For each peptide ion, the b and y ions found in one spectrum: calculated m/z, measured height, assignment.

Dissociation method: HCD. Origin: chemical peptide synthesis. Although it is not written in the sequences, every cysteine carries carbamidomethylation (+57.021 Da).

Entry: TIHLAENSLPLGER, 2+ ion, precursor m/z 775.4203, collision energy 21
* 175.119|40 = y1
* 215.139|20 = b2
* 352.198|310 = b3
* 361.183|50 = y3
* 465.282|270 = b4
* 536.319|160 = b5
* 571.320|400 = y5
* 665.362|100 = b6
* 668.354|999 = y12²⁺
* 684.404|80 = y6
* 724.896|20 = y13²⁺
* 771.436|70 = y7
* 779.405|60 = b7
* 866.437|60 = b8
* 885.479|110 = y8
* 979.521|170 = b9
* 1014.521|170 = y9
* 1085.559|300 = y10
* 1189.658|20 = b11
* 1198.643|180 = y11
* 1335.702|30 = y12
* 1375.722|20 = b13

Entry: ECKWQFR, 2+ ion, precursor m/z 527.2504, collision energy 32
* 175.119|150 = y1
* 290.081|100 = b2
* 322.187|220 = y2
* 382.714|180 = y5²⁺
* 418.175|10 = b3
* 450.246|460 = y3
* 462.729|250 = y6²⁺
* 604.255|20 = b4
* 636.325|999 = y4
* 764.420|430 = y5
* 924.451|20 = y6

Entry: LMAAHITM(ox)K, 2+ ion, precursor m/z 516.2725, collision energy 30
* 147.113|669 = y1
* 245.132|599 = b2
* 294.148|110 = y2
* 316.169|270 = b3
* 323.173|200 = y5²⁺
* 358.692|150 = y6²⁺
* 394.210|549 = y7²⁺
* 395.196|270 = y3
* 459.730|619 = y8²⁺
* 508.280|210 = y4
* 524.265|220 = b5
* 637.349|90 = b6
* 645.339|380 = y5
* 716.376|270 = y6
* 738.397|100 = b7
* 787.413|999 = y7
* 885.432|100 = b8
* 918.454|290 = y8

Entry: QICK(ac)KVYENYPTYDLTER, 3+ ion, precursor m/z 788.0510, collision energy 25
* 175.119|20 = y1
* 242.150|50 = b2
* 402.181|20 = b3
* 405.209|20 = y3
* 497.746|490 = y8²⁺
* 518.293|50 = y4
* 546.281|30 = b8²⁺
* 572.286|20 = b4
* 579.277|90 = y9²⁺
* 603.303|70 = b9²⁺
* 633.320|70 = y5
* 684.834|110 = b10²⁺
* 796.384|100 = y6
* 799.449|20 = b6
* 895.933|20 = y14²⁺
* 897.431|130 = y7
* 980.986|20 = y15²⁺
* 994.484|999 = y8
* 1061.001|150 = y16²⁺
* 1091.555|20 = b8
* 1157.547|70 = y9
* 1205.598|20 = b9
* 1271.590|50 = y10
* 1368.662|50 = b10
* 1400.633|20 = y11

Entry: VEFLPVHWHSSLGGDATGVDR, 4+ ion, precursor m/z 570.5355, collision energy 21
* 175.119|41 = y1
* 195.111|27 = y3²⁺
* 223.622|41 = y4²⁺
* 229.118|383 = b2
* 274.145|287 = y5²⁺
* 290.146|96 = y2
* 309.664|55 = y6²⁺
* 376.187|110 = b3
* 389.214|150 = y3
* 424.199|14 = y9²⁺
* 446.236|999 = y4
* 489.271|55 = b4
* 497.258|27 = b13³⁺
* 516.265|14 = b14³⁺
* 547.283|534 = y5
* 554.607|274 = b15³⁺
* 573.298|14 = b9²⁺
* 578.286|178 = b16³⁺
* 597.624|178 = y17³⁺
* 611.969|123 = b17³⁺
* 618.321|82 = y6
* 635.318|27 = y18³⁺
* 660.330|41 = b11²⁺
* 684.341|274 = y19³⁺
* 716.872|27 = b12²⁺
* 727.355|96 = y20³⁺
* 745.383|41 = b13²⁺
* 773.894|55 = b14²⁺
* 790.369|41 = y8
* 831.407|588 = b15²⁺
* 847.390|41 = y9
* 866.926|657 = b16²⁺
* 895.932|68 = y17²⁺
* 917.450|14 = b17²⁺
* 945.960|41 = b18²⁺

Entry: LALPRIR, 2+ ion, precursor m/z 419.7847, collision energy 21
* 175.119|739 = y1
* 185.128|769 = b2
* 271.182|549 = y4²⁺
* 288.203|70 = y2
* 298.213|260 = b3
* 327.724|939 = y5²⁺
* 363.243|280 = y6²⁺
* 541.357|999 = y4
* 551.366|90 = b5
* 654.441|230 = y5
* 664.450|500 = b6
* 725.478|100 = y6

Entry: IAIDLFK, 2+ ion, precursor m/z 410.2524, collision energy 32
* 147.113|260 = y1
* 185.128|480 = b2
* 294.181|699 = y2
* 407.265|380 = y3
* 413.239|260 = b4
* 522.292|400 = y4
* 635.376|629 = y5
* 706.413|999 = y6

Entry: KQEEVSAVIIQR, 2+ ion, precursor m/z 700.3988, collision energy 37
* 175.119|360 = y1
* 257.161|190 = b2
* 303.178|120 = y2
* 386.203|110 = b3
* 416.262|180 = y3
* 515.246|50 = b4
* 529.346|220 = y4
* 614.314|40 = b5
* 628.414|190 = y5
* 699.451|270 = y6
* 701.346|10 = b6
* 772.384|30 = b7
* 786.483|939 = y7
* 871.452|40 = b8
* 885.552|549 = y8
* 984.536|30 = b9
* 1014.594|500 = y9
* 1143.637|999 = y10
* 1271.695|370 = y11

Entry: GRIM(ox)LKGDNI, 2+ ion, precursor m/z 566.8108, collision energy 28
* 132.102|139 = y1
* 214.130|139 = b2
* 246.145|333 = y2
* 327.214|55 = b3
* 358.218|55 = b6²⁺
* 361.172|55 = y3
* 386.729|111 = b7²⁺
* 418.193|83 = y4
* 444.242|999 = b8²⁺
* 460.250|28 = y8²⁺
* 474.249|278 = b4
* 501.263|777 = b9²⁺
* 546.288|250 = y5
* 587.333|555 = b5
* 659.372|111 = y6
* 715.428|638 = b6
* 772.450|139 = b7
* 887.477|500 = b8
* 919.492|55 = y8
* 1001.520|55 = b9

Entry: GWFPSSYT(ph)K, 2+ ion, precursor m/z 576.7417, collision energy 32
* 147.113|80 = y1
* 244.108|999 = b2
* 328.127|20 = y2
* 381.657|40 = y6²⁺
* 391.176|40 = b3
* 455.191|30 = y7²⁺
* 578.222|30 = y4
* 762.307|569 = y6
* 909.375|190 = y7

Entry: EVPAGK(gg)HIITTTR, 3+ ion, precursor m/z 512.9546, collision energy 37
* 175.119|140 = y1
* 229.118|90 = b2
* 276.167|50 = y2
* 377.214|120 = y3
* 421.248|200 = y7²⁺
* 478.262|749 = y4
* 542.317|130 = y8²⁺
* 570.828|210 = y9²⁺
* 591.346|999 = y5
* 606.346|500 = y10²⁺
* 631.349|20 = b11²⁺
* 654.873|539 = y11²⁺
* 704.430|539 = y6
* 841.489|579 = y7
* 1083.627|20 = y8
* 1140.648|100 = y9
* 1211.686|50 = y10

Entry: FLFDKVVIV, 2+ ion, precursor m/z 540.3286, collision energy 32
* 118.086|420 = y1
* 231.170|400 = y2
* 261.160|589 = b2
* 408.228|40 = b3
* 425.247|30 = b7²⁺
* 523.255|100 = b4
* 557.402|50 = y5
* 651.350|200 = b5
* 672.429|120 = y6
* 750.419|719 = b6
* 819.497|500 = y7
* 849.487|999 = b7
* 932.582|40 = y8
* 962.571|180 = b8